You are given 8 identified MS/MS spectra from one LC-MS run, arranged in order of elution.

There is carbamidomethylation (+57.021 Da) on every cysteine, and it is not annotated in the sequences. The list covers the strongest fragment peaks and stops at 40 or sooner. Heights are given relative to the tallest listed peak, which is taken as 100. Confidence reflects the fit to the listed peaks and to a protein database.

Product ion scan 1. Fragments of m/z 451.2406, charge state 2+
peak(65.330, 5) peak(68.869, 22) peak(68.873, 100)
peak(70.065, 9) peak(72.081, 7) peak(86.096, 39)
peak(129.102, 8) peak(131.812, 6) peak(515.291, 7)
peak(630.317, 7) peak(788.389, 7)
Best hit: ISADAATPR (high)
Precursor mass error: +0.2 ppm
Bond coverage: 3 of 8
Species: Caenorhabditis elegans
Neutral mass: 900.467 Da
Assigned peaks: y5 (515.291) | y8 (788.389) | b7 (630.317) | imm(P) (70.065) | imm(L/I) (86.096)

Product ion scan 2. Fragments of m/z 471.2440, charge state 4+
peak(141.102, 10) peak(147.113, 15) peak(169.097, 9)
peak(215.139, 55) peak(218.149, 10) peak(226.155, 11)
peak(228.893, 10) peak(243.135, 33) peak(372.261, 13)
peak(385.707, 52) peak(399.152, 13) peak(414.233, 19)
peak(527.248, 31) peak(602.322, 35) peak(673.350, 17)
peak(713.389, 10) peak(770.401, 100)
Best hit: IEEAAKNENLPADDKPK (high)
Precursor mass error: -0.6 ppm
Bond coverage: 6 of 16
Species: Caenorhabditis elegans
Neutral mass: 1880.947 Da
Assigned peaks: y1 (147.113) | y3 (372.261) | y5 (602.322) | y6 (673.350) | y7 (770.401) | y7 2+ (385.707) | b2 (243.135) | y2-H2O (226.155) | a2 (215.139) | internal PA-CO (141.102) | internal PA (169.097) | internal PADD (399.152) | internal PADDK (527.248)

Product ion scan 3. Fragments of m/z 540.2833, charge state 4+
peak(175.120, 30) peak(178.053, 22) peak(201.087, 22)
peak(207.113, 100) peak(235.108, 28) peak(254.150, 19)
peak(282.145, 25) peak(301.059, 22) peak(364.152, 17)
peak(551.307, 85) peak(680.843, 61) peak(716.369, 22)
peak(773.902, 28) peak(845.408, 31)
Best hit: EAVAIQSVSGDPSKRDETIR (high)
Precursor mass error: +0.7 ppm
Bond coverage: 5 of 19
Species: Caenorhabditis elegans
Neutral mass: 2157.104 Da
Assigned peaks: y1 (175.120) | y9 2+ (551.307) | y12 2+ (680.843) | y14 2+ (773.902) | b2 (201.087) | b3-H2O (282.145)

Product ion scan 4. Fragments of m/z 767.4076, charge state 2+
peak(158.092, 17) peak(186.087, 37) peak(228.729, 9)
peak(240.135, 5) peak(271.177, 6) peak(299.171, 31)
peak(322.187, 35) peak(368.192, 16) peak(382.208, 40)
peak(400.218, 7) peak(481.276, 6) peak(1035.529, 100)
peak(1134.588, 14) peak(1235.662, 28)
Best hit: NAITVPMSALVDFR (high)
Precursor mass error: -0.9 ppm
Bond coverage: 5 of 13
Species: Caenorhabditis elegans
Neutral mass: 1532.801 Da
Assigned peaks: y2 (322.187) | y9 (1035.529) | y10 (1134.588) | b2 (186.087) | b3 (299.171) | b4 (400.218) | b4-H2O (382.208) | b5-H2O (481.276) | a2 (158.092) | a3 (271.177)

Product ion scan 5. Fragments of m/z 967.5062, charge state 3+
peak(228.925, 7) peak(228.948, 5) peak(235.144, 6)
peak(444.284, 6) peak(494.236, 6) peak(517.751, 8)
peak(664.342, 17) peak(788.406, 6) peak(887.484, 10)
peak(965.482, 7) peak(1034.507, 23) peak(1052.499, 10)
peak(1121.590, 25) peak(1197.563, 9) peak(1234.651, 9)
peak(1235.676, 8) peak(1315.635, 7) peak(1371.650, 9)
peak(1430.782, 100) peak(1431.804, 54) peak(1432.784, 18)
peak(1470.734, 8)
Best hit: IDHQAVTEASYVGVPVISFVNTESPLK (high)
Precursor mass error: +0.0 ppm
Bond coverage: 11 of 26
Species: Caenorhabditis elegans
Neutral mass: 2899.497 Da
Assigned peaks: y4 (444.284) | y7 (788.406) | y8 (887.484) | y10 (1121.590) | y11 (1234.651) | y13 (1430.782) | b4 (494.236) | b6 (664.342) | b9 (965.482) | b10 (1052.499) | b13 (1371.650) | b14 (1470.734) | b10-H2O (1034.507) | b10-H2O 2+ (517.751) | b11-H2O (1197.563)

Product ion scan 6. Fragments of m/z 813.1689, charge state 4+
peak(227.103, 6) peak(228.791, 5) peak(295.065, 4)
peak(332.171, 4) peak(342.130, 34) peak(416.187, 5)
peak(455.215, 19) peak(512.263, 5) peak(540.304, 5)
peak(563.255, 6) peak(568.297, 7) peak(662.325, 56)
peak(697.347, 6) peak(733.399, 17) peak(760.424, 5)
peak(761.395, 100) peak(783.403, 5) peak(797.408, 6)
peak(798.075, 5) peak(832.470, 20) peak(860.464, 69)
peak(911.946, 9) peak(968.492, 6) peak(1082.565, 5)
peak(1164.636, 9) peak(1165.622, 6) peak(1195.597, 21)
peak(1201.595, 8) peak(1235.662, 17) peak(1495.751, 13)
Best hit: SRGDFVVVPEDLLEQACVANYKEGLEALK (high)
Precursor mass error: +2.4 ppm
Bond coverage: 13 of 28
Species: Caenorhabditis elegans
Neutral mass: 3248.646 Da
Assigned peaks: y10 (1164.636) | y11 (1235.662) | y14 2+ (783.403) | y16 2+ (911.946) | y17 2+ (968.492) | y19 2+ (1082.565) | y21 2+ (1195.597) | y21 3+ (797.408) | b4 (416.187) | b5 (563.255) | b6 (662.325) | b7 (761.395) | b8 (860.464) | b11 (1201.595) | b27 2+ (1495.751) | a7 (733.399) | a8 (832.470) | internal PE (227.103) | internal PED (342.130) | internal PEDL (455.215) | internal PEDLL (568.297)

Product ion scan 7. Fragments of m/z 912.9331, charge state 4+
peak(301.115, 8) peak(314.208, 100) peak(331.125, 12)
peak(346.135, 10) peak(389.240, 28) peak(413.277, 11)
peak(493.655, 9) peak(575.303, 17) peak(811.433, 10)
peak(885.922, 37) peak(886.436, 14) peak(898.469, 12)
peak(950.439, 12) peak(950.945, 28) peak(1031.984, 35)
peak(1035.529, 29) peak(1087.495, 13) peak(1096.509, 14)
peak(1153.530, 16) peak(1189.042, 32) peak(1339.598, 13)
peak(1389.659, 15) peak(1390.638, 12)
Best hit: TIVVSGNSLTNDAADQYESMEQFIHSHVADIEK (high)
Precursor mass error: -0.5 ppm
Bond coverage: 12 of 32
Species: Caenorhabditis elegans
Neutral mass: 3647.703 Da
Assigned peaks: y3 (389.240) | y5 (575.303) | y7 (811.433) | y8 (898.469) | y9 (1035.529) | y15 2+ (885.922) | y16 2+ (950.439) | y17 2+ (1031.984) | y19 2+ (1153.530) | y20 2+ (1189.042) | b3 (314.208) | b4 (413.277) | b30 3+ (1087.495) | internal NDA (301.115) | internal TND (331.125) | internal SGNS (346.135)

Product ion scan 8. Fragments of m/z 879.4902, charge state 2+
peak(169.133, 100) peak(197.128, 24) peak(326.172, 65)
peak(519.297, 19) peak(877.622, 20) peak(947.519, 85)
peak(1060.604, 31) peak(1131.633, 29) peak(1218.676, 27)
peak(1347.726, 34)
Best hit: LTPVESALSLLDLMQK (high)
Precursor mass error: +0.8 ppm
Bond coverage: 6 of 15
Species: Caenorhabditis elegans
Neutral mass: 1756.966 Da
Assigned peaks: y4 (519.297) | y8 (947.519) | y9 (1060.604) | y10 (1131.633) | y11 (1218.676) | y12 (1347.726) | b2-H2O (197.128) | internal PVE (326.172)

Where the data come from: The sample analysed here came from Caenorhabditis elegans. Experimental condition: material: whole animals, neuronal proteins labelled by TurboID; genotype: pkc-1(nj3) loss of function; pan-neuronal TurboID; time: young adult; extract: streptavidin-enriched proteins, total peptides. The enzyme used for digestion was trypsin. Mass spectrometer Q Exactive HF, fragmentation HCD.